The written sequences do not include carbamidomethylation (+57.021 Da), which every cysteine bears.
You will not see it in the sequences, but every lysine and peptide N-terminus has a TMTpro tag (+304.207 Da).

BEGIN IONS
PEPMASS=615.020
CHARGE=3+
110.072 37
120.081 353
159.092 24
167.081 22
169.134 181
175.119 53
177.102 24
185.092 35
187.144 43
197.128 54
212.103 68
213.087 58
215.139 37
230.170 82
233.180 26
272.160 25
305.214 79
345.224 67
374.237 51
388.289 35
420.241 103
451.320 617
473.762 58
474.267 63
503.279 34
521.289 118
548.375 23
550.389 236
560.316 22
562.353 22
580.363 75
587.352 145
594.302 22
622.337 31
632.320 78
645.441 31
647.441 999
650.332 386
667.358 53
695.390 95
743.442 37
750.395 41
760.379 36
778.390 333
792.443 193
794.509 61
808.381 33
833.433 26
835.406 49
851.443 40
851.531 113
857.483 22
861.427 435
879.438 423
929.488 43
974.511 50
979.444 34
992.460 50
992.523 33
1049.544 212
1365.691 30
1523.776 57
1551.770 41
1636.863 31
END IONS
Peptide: DTEQTIGFPVK (confident)
Modified residues: only the fixed ones | Chemical formula: C71[13C]14H137N15[15N]4O25 | Source protein: Titin (TTN, A0A9F5I8Y1) | Residues: 5734-5744 | Taxon: Python bivittatus | Precursor neutral mass: 1842.038 Da
What each peak is:
- 120.08: imm F
- 169.13: int. PV-CO
- 187.14: int. TI-CO
- 197.13: int. PV
- 215.14: int. TI
- 272.16: int. TIG
- 305.21: cleaved tag
- 420.24: b1
- 451.32: y1
- 503.28: b2-H2O
- 521.29: b2
- 550.39: y2
- 622.34: a3
- 632.32: b3-H2O
- 647.44: y3
- 650.33: b3
- 750.40: a4
- 760.38: b4-H2O
- 778.39: b4
- 794.51: y4
- 851.44: a5
- 851.53: y5
- 861.43: b5-H2O
- 879.44: b5
- 974.51: b6-H2O
- 992.52: b6
- 1049.54: b7

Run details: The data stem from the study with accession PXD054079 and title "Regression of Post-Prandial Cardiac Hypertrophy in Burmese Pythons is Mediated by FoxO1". Biological source: Python bivittatus. Sample conditions: material: heart ventricle tissue; mixed: pooled feeding timepoints (TMT multiplex). Digested with trypsin. Instrument: Q Exactive HF-X. Fragments with a clear isotope pattern were recalculated as singly charged ions.